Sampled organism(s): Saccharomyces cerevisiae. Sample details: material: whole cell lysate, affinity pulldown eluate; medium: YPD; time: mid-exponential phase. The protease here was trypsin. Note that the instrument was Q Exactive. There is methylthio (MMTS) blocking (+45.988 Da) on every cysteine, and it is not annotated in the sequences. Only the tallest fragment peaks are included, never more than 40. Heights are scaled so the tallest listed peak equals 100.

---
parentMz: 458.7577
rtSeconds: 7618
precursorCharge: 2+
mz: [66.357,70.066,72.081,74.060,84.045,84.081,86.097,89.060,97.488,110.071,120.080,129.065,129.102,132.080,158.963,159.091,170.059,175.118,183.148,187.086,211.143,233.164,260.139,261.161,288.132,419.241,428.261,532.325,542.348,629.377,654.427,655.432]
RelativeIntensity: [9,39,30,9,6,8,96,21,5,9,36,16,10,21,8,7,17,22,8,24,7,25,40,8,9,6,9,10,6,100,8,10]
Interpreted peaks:
y1: 175.118
y3: 419.241
y4: 532.325
y5: 629.377
b2: 288.132
a1: 74.060
a2: 260.139
internal PL-CO: 183.148
internal PL: 211.143
Imm-P: 70.066
Imm-L/I: 86.097
Imm-W: 159.091
First choice: TWPLMLR
P(correct): 98%
Molecular formula: C43H69N11O9S
Intensity explained: 55%
Taxon: Saccharomyces cerevisiae
Neutral mass: 915.501 Da
Stretches of unproven order: T1-W2, M5-L6